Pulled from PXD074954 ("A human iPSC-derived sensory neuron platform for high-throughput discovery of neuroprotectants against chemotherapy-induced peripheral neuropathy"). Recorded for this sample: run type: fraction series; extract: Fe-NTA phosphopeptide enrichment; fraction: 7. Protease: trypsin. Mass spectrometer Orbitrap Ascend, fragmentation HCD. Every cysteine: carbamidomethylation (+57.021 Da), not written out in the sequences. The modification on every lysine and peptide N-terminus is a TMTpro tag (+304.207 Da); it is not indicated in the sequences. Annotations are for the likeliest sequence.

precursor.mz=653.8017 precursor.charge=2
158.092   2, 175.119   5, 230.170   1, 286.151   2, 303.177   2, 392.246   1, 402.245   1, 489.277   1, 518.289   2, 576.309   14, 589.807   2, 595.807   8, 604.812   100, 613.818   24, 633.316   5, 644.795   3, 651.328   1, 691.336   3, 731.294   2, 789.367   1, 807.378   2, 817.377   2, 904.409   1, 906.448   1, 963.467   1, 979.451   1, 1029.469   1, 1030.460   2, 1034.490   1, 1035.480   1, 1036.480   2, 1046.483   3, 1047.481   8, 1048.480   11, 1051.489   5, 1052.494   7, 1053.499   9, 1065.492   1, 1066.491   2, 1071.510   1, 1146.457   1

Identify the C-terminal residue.
Arginine, written R.

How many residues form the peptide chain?
Length: 10 residues.

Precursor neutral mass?
Evaluating 2 × (m/z − 1.00728) gives 1305.589 Da.

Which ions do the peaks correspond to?
158.09 -> y1-NH3+, 175.12 -> y1+, 286.15 -> y3-NH3+, 303.18 -> y3+, 392.25 -> b1+, 402.25 -> y4+, 489.28 -> y5+, 518.29 -> b3-H3PO4+, 576.31 -> y6+, 604.81 -> p-H3PO4++, 633.32 -> b4-H3PO4+, 644.80 -> p-H2O++, 691.34 -> y7+, 731.29 -> b4+, 807.38 -> b6-H3PO4+, 817.38 -> y9-H3PO4+, 906.45 -> b7-H3PO4+, 963.47 -> b8-H3PO4+

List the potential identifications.
SGS(+79.97)DSSVGAR - 95%

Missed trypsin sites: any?
No site was missed.